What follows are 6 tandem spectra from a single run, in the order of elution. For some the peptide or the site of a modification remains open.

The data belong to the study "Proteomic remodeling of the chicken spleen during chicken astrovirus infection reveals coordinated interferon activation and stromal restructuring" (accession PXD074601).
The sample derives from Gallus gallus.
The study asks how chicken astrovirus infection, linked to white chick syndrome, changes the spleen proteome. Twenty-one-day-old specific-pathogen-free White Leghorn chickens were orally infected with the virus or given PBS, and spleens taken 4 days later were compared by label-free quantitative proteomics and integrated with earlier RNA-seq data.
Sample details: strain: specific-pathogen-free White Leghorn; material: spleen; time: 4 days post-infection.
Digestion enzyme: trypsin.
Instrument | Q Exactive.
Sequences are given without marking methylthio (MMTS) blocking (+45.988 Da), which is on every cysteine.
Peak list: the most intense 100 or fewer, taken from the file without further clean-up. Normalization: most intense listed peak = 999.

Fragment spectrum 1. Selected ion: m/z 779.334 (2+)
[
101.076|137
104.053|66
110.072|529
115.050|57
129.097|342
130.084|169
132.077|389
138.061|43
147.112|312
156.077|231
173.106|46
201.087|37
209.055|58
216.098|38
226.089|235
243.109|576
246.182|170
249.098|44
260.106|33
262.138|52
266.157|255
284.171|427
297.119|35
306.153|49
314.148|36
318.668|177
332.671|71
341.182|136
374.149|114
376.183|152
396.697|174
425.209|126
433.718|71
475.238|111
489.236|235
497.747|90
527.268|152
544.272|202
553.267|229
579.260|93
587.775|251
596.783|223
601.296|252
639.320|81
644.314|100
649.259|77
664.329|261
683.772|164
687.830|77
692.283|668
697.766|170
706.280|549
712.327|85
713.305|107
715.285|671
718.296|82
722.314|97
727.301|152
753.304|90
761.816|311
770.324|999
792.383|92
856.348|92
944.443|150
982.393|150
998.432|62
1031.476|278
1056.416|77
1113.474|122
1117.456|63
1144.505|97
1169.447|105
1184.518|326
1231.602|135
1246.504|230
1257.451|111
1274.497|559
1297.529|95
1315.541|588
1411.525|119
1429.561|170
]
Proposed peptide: NQMAEKEEYEHK plus a sodium ion in place of a proton (+21.982 Da), site not determined (0.90)
Fragment matches: imm(M) 104.053, imm(H) 110.072, y1-NH3 130.084, y1 147.112, int(AE) 201.087, b2 243.109, int(QM) 260.106, y2 284.171, b3 374.149, b11-NH3²⁺ 697.766, b11²⁺ 706.280, y11-H2O²⁺ 713.305, y11²⁺ 722.314, y5 727.301, precursor-H2O²⁺ 770.324, y6 856.348, b8 982.393, y8 1113.474, y9 1184.518, a10 1246.504, b10 1274.497

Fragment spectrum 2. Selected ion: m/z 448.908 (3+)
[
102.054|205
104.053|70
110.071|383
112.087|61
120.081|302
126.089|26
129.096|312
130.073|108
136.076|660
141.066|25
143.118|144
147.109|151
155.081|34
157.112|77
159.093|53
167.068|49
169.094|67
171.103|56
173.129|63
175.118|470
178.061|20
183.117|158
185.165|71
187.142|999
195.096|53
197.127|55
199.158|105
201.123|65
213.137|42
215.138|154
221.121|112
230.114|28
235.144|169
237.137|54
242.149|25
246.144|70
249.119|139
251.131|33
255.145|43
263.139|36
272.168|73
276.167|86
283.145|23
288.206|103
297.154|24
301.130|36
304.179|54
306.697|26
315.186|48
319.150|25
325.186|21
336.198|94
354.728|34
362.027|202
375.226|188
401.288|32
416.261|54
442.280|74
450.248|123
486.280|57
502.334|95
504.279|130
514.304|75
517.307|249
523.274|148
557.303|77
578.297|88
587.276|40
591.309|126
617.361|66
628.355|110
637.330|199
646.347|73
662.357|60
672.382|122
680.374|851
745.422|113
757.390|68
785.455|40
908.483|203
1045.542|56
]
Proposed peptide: VAQHYQDTLLR at M+1 (0.99)
Mods: none | Calculated monoisotopic mass: 1342.6993 Da | Organism: Gallus gallus
Fragment matches: imm(H) 110.071, imm(R-NH3) 112.087, imm(Y) 136.076, a2 143.118, y1 175.118, y2 288.206, y3 401.288, y4 502.334, y8²⁺ 523.274, y9-H2O²⁺ 578.297, y5 617.361, y6 745.422, y7 908.483, y8 1045.542

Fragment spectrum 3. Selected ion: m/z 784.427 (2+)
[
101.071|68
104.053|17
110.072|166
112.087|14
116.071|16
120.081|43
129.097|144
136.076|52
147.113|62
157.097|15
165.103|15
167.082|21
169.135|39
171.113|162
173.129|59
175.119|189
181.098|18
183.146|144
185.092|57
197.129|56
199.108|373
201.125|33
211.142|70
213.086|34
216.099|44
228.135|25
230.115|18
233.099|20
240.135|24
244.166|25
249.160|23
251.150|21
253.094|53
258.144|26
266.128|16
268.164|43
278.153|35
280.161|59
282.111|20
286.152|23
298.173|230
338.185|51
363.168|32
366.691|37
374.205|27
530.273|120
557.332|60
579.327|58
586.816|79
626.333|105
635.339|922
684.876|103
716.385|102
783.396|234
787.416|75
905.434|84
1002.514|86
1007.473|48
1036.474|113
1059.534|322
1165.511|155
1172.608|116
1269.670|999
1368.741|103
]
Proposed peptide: TPVPLGSQAHQIYR at M+1 (0.99)
Mods: none | Calculated monoisotopic mass: 1565.8314 Da | Organism: Gallus gallus
Fragment matches: imm(Q) 101.071, imm(H) 110.072, imm(R-NH3) 112.087, imm(Y) 136.076, int(PV-CO) 169.135, a2 171.113, y1 175.119, b2-H2O 181.098, int(PV) 197.129, b2 199.108, int(SQ) 216.099, int(LGS-H2O) 240.135, int(LGS) 258.144, int(PLG) 268.164, b3 298.173, y2 338.185, y9²⁺ 530.273, y4 579.327, y10²⁺ 586.816, y11-H2O²⁺ 626.333, y11²⁺ 635.339, y12²⁺ 684.876, y5 716.385, y6 787.416, y8 1002.514, y9 1059.534, y10 1172.608, y11 1269.670, y12 1368.741

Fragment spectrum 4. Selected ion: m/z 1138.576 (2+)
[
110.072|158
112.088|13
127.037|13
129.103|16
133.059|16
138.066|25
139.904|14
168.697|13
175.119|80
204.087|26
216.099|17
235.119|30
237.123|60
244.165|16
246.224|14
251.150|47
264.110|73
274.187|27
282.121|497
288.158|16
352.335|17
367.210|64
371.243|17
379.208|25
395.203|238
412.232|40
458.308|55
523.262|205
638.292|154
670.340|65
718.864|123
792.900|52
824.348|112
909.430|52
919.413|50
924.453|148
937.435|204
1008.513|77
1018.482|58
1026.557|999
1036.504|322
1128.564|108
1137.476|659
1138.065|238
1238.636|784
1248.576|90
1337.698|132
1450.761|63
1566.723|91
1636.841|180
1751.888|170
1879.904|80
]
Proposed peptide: SGHLQN[Deamidated]GELVPDPEVNEAIVR at M+2 (0.90)
Mods: deamidation on N6 | Calculated monoisotopic mass: 2273.1288 Da | Organism: Gallus gallus
Fragment matches: imm(H) 110.072, imm(R-NH3) 112.088, y1 175.119, int(HL) 251.150, b3-H2O 264.110, y2 274.187, b3 282.121, a4 367.210, int(HLQ) 379.208, b4 395.203, y4 458.308, b5 523.262, b6 638.292, b8 824.348, b9-H2O 919.413, b9 937.435, a10 1008.513, b10-H2O 1018.482, y9 1026.557, b10 1036.504, precursor-H2O²⁺ 1128.564, y11 1238.636, b12 1248.576, y12 1337.698, y13 1450.761, y15 1636.841, y16 1751.888, y17 1879.904

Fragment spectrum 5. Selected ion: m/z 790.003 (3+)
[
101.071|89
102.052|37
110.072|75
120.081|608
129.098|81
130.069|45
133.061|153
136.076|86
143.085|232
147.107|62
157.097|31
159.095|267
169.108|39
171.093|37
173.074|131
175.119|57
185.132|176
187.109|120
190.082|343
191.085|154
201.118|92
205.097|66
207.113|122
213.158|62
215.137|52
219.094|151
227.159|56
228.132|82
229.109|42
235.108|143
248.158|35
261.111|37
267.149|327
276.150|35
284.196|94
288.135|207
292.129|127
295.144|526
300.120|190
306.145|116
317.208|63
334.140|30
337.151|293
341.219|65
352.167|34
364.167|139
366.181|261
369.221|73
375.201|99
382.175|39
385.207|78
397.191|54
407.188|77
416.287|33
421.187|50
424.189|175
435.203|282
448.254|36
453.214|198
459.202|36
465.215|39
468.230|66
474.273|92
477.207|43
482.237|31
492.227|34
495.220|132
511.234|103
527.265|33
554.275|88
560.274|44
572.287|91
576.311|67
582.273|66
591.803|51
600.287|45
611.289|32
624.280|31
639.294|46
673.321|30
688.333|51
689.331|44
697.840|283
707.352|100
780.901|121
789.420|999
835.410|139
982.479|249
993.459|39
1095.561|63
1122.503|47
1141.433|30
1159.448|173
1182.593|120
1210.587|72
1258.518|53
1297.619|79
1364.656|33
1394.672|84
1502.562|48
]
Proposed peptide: SMEGFVTLDEVGDEEDSDHQK at M+1 (0.65)
Fragment matches: imm(Q) 101.071, imm(H) 110.072, imm(F) 120.081, y4 527.265, y10-H2O 1141.433, y10 1159.448, y11 1258.518

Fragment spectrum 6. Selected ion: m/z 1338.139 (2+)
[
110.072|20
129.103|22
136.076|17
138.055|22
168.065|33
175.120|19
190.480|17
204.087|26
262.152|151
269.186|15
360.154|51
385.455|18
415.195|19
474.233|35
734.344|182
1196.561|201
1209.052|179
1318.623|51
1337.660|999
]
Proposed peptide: KEPFDLEAFYTHPHEVPYPDSR at M+1 (0.90)
Mods: none | Calculated monoisotopic mass: 2673.2500 Da
Fragment matches: imm(H) 110.072, imm(Y) 136.076, y1 175.120, y2 262.152, y3-NH3 360.154, y4 474.233, y6 734.344, y10 1196.561, y20²⁺ 1209.052